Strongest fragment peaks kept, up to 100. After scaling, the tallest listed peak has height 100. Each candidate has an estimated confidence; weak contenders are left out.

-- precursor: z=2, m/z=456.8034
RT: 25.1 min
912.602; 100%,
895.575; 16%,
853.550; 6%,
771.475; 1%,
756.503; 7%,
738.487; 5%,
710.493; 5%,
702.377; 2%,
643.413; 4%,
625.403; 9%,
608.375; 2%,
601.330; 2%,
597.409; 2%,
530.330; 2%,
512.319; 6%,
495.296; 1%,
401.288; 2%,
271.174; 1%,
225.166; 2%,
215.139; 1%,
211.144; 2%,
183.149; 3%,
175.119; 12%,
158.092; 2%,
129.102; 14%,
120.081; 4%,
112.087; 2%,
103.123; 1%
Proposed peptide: RLIELIR - 0.95
Theoretical neutral mass: 911.5916 Da
Error: +0.7 ppm
Cleavages seen: 6 of 6
Residues the ladder does not order: none
Fragment matches: 912.60 prec, 175.12 y1, 625.40 b5, 756.50 y6, 512.32 b4, 738.49 b6, 710.49 a6, 643.41 y5, 401.29 y3, 608.38 b5-NH3, 158.09 y1-NH3, 530.33 y4, 597.41 a5, 112.09 imm. R-NH3, 495.30 b4-NH3, 271.17 y2-NH3

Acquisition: Enzymatic digestion was performed using trypsin.